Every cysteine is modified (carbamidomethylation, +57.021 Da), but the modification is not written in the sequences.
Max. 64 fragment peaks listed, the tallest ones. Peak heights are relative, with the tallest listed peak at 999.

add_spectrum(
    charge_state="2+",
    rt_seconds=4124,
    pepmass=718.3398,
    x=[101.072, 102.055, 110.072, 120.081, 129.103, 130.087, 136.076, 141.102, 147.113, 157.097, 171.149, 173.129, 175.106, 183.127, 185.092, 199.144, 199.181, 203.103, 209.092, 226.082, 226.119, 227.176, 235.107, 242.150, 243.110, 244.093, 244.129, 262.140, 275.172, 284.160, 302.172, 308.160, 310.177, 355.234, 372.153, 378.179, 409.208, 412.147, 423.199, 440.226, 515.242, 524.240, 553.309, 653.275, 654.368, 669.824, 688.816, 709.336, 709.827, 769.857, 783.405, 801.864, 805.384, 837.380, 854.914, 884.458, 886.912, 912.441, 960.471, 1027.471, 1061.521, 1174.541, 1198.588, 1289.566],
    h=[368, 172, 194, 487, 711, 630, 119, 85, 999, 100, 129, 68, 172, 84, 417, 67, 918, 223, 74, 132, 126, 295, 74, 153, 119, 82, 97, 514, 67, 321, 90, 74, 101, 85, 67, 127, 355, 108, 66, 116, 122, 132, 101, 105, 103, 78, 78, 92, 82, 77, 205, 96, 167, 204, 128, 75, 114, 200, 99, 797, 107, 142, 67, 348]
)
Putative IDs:
1) [+26.0157]-RAGELTEEDFDK (likely)
Observed mass: 1434.665 Da
Labelled peaks: 102.055 imm. E, 120.081 imm. F, 129.103 y(1)-H2O, 130.087 y(1)-NH3, 147.113 y(1), 183.127 b(1), 244.129 y(2)-H2O, 262.140 y(2), 409.208 y(3), 423.199 b(4)-NH3, 440.226 b(4), 524.240 y(4), 553.309 b(5), 653.275 y(5), 709.336 prec-H2O^2+, 709.827 prec-NH3^2+, 783.405 b(7), 912.441 b(8), 1027.471 b(9), 1174.541 b(10), 1289.566 b(11)

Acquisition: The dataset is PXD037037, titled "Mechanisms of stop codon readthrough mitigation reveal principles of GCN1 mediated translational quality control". The study's record names Caenorhabditis elegans and Homo sapiens. Enzyme: trypsin. Mass spectrometer Q Exactive HF, fragmentation HCD.